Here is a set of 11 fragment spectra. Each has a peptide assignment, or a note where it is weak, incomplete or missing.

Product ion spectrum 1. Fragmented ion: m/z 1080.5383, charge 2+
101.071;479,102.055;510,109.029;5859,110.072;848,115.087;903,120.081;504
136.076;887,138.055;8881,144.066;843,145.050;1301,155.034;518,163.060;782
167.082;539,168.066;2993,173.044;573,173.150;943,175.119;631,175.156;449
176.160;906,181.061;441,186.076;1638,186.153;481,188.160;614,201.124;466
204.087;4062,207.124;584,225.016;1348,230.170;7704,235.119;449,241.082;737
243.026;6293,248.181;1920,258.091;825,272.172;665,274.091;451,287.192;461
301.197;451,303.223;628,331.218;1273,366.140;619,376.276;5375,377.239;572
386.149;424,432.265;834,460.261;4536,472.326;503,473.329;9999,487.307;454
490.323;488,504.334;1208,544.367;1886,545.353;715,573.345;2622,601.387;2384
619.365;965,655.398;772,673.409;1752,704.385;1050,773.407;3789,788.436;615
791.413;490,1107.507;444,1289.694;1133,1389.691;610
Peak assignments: y1 at 376.276, y2 at 473.329, y3 at 544.367, y4 at 673.409, y5 at 788.436, y9 at 1289.694, b1 at 331.218, b2 at 460.261, b3 at 573.345, b4 at 704.385, y4-18 at 655.398, b5-98 at 773.407, b10-98 at 1389.691, a1 at 303.223, a2 at 432.265, a3 at 545.353, immonium Q at 101.071, immonium E at 102.055, immonium Y at 136.076, whole tag at 230.170
Leading candidate: [+229.1629]-TEIMS[+79.9663]PLYQDEAPK[+229.1629] (prob. 99%)

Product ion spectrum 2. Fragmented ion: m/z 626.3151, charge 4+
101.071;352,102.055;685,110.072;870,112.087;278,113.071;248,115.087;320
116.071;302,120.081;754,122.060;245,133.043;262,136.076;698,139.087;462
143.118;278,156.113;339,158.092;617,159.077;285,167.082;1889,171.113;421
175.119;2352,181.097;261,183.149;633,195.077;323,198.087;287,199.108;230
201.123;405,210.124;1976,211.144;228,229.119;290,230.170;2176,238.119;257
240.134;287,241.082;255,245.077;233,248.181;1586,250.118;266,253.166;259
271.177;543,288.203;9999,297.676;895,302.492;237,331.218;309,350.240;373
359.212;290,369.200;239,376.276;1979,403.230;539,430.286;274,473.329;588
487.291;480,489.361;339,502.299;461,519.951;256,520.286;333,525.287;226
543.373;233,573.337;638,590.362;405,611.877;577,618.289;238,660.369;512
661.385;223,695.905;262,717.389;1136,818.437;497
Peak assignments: none
Leading candidate: unknown

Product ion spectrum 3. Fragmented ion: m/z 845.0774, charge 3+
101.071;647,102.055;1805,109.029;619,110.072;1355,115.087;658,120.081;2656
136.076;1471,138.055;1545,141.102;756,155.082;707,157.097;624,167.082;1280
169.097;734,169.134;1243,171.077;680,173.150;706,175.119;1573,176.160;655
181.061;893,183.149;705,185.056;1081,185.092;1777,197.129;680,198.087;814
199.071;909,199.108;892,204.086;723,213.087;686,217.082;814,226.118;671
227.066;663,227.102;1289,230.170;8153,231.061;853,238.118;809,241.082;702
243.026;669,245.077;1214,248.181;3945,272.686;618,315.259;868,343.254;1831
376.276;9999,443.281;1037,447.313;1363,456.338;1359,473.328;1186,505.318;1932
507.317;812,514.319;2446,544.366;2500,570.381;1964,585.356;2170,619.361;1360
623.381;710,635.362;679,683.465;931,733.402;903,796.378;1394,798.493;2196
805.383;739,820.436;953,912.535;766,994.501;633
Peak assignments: none
Leading candidate: no confident match

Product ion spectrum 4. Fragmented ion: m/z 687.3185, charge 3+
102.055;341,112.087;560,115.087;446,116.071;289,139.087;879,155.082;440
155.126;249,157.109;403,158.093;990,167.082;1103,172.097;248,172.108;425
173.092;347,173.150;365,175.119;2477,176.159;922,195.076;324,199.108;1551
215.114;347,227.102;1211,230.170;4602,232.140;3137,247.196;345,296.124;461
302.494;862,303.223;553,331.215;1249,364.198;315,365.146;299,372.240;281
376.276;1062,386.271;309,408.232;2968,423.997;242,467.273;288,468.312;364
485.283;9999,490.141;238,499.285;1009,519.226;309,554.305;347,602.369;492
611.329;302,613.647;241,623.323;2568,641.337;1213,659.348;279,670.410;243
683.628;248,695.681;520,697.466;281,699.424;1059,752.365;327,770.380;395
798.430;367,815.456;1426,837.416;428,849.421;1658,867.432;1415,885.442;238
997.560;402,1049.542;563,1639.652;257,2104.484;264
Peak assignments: y1 at 175.119, y2 at 232.140, y5 at 485.283, b1 at 386.271, b5 at 815.456, b5^2 at 408.232, y1-18 at 157.109, y1-17 at 158.093, y2-17 at 215.114, y6-98 at 554.305, y7-98 at 641.337, y8-98 at 770.380, y9-98 at 867.432, b2-17 at 468.312, b5-17 at 798.430, b7-98 at 997.560, b7-98^2 at 499.285, internal PG at 155.082, internal PE-28 at 199.108, internal PE at 227.102, immonium E at 102.055, immonium R-17 at 112.087, whole tag at 230.170
Leading candidate: [+229.1629]-RVTNDIS[+79.9663]PESS[+79.9663]PGVGR (prob. 95%)

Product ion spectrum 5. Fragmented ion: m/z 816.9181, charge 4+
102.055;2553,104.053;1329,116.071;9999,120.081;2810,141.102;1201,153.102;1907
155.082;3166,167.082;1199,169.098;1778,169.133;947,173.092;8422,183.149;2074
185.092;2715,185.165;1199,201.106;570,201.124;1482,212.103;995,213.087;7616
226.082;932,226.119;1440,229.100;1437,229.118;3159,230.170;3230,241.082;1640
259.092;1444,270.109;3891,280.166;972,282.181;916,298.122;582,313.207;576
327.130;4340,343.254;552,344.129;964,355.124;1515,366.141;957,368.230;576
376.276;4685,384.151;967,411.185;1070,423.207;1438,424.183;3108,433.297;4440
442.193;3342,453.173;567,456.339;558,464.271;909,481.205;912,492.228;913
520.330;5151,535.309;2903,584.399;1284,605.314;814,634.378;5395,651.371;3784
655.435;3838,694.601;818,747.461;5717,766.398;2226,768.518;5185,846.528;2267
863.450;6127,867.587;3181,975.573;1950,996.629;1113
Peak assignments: y1 at 376.276, y2 at 433.297, y3 at 520.330, y4 at 651.371, y5 at 766.398, y6 at 863.450, b1 at 343.254, b2 at 456.339, b3 at 584.399, b4 at 655.435, b5 at 768.518, b6 at 867.587, b7 at 996.629, internal PDM at 344.129, immonium E at 102.055, immonium M at 104.053, whole tag at 230.170
Leading candidate: [+229.1629]-LLQALVEENIIS[+79.9663]PMEDSPIPDMSGK[+229.1629] (prob. 55%); alternatively [+229.1629]-LLQALVEENIISPMEDS[+79.9663]PIPDMSGK[+229.1629] (prob. 40%)
The doubt is over which residue is modified.

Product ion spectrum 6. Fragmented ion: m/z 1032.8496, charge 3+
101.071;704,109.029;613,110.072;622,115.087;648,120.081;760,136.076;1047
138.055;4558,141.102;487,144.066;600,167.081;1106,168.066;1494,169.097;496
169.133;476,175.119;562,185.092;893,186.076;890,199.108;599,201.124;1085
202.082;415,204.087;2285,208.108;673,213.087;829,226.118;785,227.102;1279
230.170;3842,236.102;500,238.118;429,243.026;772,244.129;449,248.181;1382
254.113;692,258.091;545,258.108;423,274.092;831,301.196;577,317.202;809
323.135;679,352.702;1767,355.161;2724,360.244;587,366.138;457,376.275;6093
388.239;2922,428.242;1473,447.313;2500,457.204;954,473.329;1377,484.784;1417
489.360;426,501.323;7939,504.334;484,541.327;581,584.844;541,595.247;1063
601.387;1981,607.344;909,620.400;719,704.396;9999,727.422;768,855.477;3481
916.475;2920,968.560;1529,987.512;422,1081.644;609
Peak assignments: none
Leading candidate: no confident match

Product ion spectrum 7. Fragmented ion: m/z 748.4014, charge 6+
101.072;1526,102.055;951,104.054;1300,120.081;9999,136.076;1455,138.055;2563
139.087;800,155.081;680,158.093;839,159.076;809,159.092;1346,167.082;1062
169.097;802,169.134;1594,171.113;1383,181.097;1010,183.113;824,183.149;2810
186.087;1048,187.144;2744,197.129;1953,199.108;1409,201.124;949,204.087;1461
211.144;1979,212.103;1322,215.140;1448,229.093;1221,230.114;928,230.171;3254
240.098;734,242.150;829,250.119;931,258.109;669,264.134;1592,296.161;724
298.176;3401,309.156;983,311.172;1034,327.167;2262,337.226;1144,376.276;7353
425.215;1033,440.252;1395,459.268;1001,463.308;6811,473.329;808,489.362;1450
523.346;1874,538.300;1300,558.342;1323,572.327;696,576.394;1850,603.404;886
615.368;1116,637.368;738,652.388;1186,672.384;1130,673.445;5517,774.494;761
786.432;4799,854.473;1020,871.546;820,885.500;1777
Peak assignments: none
Leading candidate: not identified

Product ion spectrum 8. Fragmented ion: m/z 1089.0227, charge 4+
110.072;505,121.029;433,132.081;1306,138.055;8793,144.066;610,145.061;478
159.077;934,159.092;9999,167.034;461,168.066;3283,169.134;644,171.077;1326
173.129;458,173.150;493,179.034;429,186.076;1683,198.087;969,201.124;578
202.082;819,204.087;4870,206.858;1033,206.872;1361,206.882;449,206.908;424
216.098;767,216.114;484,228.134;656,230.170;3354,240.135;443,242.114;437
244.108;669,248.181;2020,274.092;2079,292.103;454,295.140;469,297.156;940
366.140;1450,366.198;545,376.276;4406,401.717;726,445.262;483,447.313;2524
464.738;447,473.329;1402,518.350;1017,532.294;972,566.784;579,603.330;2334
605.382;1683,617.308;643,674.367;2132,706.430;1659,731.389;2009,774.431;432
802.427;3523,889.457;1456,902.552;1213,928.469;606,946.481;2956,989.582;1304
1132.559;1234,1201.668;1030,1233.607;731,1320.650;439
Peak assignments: none
Leading candidate: not identified

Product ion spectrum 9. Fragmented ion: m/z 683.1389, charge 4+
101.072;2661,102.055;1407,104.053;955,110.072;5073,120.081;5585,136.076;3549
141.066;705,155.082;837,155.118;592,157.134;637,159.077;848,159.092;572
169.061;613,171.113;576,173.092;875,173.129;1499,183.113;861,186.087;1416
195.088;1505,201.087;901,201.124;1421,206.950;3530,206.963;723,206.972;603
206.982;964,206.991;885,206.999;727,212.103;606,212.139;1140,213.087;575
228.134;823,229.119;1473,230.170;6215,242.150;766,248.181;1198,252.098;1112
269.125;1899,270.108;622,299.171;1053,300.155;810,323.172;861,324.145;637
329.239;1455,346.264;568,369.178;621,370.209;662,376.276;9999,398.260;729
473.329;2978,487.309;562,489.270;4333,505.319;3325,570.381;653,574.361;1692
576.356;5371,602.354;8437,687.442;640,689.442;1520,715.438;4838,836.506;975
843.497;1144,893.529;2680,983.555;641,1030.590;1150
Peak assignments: y1 at 376.276, y2 at 505.319, y3 at 576.356, y4 at 689.442, y5 at 836.506, y6 at 893.529, y7 at 1030.590, b1 at 329.239, b2 at 489.270, b3 at 602.354, b4 at 715.438, b5 at 843.497, y2-18 at 487.309, b7-18 at 983.555, a3 at 574.361, a4 at 687.442, internal GT-18 at 141.066, internal GT at 159.077, internal AV at 171.113, internal EA-28 at 173.092, internal TV-28 at 173.129, internal TV-18 at 183.113, internal QG at 186.087, internal HG at 195.088, internal EA at 201.087, internal TV at 201.124, internal LN at 228.134, internal VE at 229.119, internal IQ at 242.150, internal IQG at 299.171, internal VEA at 300.155, internal ALNA at 370.209, immonium Q at 101.072, immonium E at 102.055, immonium H at 110.072, immonium F at 120.081, whole tag at 230.170
Leading candidate: [+229.1629]-VC[+57.0215]LIQGTVEALNAVHGFIAEK[+229.1629] selected as M+2 (prob. 98%)

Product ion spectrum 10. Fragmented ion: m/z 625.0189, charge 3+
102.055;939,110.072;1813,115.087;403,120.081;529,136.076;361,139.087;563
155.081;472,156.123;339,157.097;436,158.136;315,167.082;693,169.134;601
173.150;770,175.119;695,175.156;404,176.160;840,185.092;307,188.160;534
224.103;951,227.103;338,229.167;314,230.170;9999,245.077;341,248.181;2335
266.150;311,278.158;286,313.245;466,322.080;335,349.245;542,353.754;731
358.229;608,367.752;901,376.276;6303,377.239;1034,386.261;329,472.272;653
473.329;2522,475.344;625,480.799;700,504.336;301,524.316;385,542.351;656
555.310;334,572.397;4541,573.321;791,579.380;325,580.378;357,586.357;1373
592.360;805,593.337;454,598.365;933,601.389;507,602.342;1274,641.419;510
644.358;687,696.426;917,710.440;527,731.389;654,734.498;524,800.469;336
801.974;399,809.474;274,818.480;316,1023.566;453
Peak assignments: none
Leading candidate: not identified

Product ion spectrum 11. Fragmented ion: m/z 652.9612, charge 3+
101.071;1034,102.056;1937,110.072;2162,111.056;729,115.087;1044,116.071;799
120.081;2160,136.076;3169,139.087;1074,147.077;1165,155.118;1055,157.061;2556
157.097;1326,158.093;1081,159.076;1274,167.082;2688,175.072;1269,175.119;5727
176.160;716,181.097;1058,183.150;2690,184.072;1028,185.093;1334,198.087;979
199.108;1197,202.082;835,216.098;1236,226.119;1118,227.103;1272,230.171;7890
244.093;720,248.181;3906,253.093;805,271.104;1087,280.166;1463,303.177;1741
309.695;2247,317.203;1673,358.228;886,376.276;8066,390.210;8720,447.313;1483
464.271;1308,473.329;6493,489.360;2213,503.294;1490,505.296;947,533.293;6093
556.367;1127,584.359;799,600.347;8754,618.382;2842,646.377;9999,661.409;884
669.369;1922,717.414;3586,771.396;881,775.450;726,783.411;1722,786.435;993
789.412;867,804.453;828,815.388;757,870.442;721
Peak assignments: y1 at 175.119, y2 at 303.177, y3 at 390.210, y4 at 503.294, y5 at 600.347, b1 at 317.203, b2 at 464.271, b5 at 815.388, y1-17 at 158.093, y6-98 at 669.369, y7-98 at 783.411, y8-98 at 870.442, b3-98 at 533.293, b4-98 at 646.377, b5-98 at 717.414, b6-98 at 804.453, internal SS-28 at 147.077, internal SS-18 at 157.061, internal AS at 159.076, internal SS at 175.072, internal SN-18 at 184.072, internal SQ-18 at 198.087, internal SN at 202.082, internal SQ at 216.098, immonium Q at 101.071, immonium F at 120.081, whole tag at 230.171
Leading candidate: [+229.1629]-SFS[+79.9663]LASSSNS[+79.9663]PISQR (prob. 98%)

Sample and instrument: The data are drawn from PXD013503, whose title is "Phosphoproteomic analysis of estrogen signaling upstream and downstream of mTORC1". Derived from Homo sapiens. The study examines how estrogen signaling in breast cancer cells acts upstream and downstream of mTORC1 by comparing phosphoproteomes of cells treated with estrogen alone or with estrogen plus the mTOR inhibitor rapamycin. The samples were TMT-labelled and pooled, and each run holds all conditions mixed. Instrument: Q Exactive.